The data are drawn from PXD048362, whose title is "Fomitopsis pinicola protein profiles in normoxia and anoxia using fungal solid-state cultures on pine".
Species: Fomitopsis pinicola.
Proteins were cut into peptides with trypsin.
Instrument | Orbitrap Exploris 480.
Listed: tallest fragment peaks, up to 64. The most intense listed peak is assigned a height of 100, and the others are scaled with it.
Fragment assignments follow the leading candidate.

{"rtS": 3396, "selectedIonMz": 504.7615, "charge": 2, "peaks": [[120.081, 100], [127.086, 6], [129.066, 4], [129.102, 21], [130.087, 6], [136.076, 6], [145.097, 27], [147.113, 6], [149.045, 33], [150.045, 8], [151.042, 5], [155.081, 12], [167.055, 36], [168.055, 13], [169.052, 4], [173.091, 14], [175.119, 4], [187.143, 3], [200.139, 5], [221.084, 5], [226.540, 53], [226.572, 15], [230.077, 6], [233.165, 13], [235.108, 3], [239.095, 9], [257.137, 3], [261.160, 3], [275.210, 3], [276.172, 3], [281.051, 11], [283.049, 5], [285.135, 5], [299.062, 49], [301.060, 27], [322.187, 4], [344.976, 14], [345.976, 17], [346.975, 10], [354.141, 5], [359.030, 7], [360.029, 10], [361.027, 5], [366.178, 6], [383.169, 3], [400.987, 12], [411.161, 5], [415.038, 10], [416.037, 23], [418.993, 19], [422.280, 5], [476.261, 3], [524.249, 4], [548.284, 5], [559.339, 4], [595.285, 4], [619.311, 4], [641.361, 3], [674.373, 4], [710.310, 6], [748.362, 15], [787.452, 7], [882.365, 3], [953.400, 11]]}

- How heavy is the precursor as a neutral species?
  1007.508 Da, calculated as (m/z − 1.00728) × 2.

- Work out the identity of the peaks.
  175.119  y1 +R
322.187  y2 +F
548.284  y4 +PE
748.362  y6 +EA
261.160  b2 +FL
233.165  a2
120.081  F immonium

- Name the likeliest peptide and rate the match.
  #1 FLEAPEFR - near certain